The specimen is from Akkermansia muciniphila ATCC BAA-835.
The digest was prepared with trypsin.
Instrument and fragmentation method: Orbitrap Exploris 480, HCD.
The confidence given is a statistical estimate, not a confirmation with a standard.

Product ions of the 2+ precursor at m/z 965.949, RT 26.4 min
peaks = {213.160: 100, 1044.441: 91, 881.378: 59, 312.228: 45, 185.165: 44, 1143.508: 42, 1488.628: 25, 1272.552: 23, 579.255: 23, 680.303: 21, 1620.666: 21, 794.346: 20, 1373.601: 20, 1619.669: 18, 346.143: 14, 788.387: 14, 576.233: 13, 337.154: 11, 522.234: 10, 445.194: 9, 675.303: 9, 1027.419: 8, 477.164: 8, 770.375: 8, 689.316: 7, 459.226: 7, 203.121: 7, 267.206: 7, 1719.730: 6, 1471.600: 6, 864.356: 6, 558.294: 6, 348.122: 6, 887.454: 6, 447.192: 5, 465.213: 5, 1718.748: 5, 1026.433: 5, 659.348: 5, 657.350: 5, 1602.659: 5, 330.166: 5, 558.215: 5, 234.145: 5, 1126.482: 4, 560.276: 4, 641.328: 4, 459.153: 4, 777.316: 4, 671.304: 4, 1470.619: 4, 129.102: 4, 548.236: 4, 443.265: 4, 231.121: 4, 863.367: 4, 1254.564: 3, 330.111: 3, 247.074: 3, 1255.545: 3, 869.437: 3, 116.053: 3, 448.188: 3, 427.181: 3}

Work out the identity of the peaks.
y1-H2O at 129.10, a2 at 185.17, b2 at 213.16, y2 at 234.15, int. MD at 247.07, b3 at 312.23, int. MDT-H2O at 330.11, int. TEV at 330.17, y3 at 337.15, int. VMD at 346.14, int. MDT at 348.12, b4 at 443.27, int. DTEV at 445.19, int. VMDT at 447.19, y4-NH3 at 448.19, int. LVMD at 459.23, y4 at 465.21, int. MDTE at 477.16, y5 at 522.23, b5 at 558.29, y6 at 579.26, b6-H2O at 641.33, b6 at 659.35, y7 at 680.30, b7-H2O at 770.38, y8-NH3 at 777.32, b7 at 788.39, y8 at 794.35, y9-H2O at 863.37, y9-NH3 at 864.36, b8-H2O at 869.44, y9 at 881.38, b8 at 887.45, y10-H2O at 1026.43, y10-NH3 at 1027.42, y10 at 1044.44, y11-NH3 at 1126.48, y11 at 1143.51, y12 at 1272.55, y13 at 1373.60, y14-H2O at 1470.62, y14-NH3 at 1471.60, y14 at 1488.63, y15 at 1619.67, y15 13C at 1620.67, y16 at 1718.75

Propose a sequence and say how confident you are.
VLVMDTEVYSNTGGQCSK (secure, 99%)

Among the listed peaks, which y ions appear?
y2, y3, y4, y5, y6, y7, y8, y9, y10, y11, y12, y13, y14, y15 and y16.

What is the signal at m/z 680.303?
At m/z 680.303: y7, corresponding to the last 7 residues (TGGQCSK), charge 1+.

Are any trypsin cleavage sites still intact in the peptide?
Missed cleavages: none.

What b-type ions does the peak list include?
b2, b3, b4, b5, b6, b7 and b8.